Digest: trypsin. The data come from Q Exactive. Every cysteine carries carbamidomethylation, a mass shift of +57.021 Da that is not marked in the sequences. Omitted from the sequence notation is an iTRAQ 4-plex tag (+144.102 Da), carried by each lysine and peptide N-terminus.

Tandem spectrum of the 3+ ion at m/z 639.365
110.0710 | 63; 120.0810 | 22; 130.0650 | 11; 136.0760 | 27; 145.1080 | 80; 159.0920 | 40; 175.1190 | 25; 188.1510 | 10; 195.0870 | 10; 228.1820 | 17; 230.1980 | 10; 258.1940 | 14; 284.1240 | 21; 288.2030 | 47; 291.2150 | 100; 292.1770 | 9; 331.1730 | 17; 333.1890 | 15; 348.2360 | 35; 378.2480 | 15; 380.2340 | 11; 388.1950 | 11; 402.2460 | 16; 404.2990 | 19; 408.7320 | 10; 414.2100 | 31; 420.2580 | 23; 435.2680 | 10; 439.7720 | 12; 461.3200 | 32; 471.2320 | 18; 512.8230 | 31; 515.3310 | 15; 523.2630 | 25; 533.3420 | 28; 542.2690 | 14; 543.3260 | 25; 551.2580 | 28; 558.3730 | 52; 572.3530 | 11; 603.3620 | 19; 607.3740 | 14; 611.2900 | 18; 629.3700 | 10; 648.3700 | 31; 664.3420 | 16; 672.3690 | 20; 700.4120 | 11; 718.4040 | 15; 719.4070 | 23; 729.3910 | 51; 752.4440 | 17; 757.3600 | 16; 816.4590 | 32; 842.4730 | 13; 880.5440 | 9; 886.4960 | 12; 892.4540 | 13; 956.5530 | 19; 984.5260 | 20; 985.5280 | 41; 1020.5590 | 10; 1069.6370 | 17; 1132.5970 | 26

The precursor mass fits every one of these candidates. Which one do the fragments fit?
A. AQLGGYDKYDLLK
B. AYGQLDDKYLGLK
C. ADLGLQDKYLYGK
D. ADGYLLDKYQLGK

Option D, ADGYLLDKYQLGK.

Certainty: 99%
Marked peaks:
Imm-Y 136.0760
cleaved tag 145.1080
a1 188.1510
y1 291.2150
b2 331.1730
y2 348.2360
b3 388.1950
y3 461.3200
y6(2+) 512.8230
a4 523.2630
b4 551.2580
y4-NH3 572.3530
b5 664.3420
y5 752.4440
b7 892.4540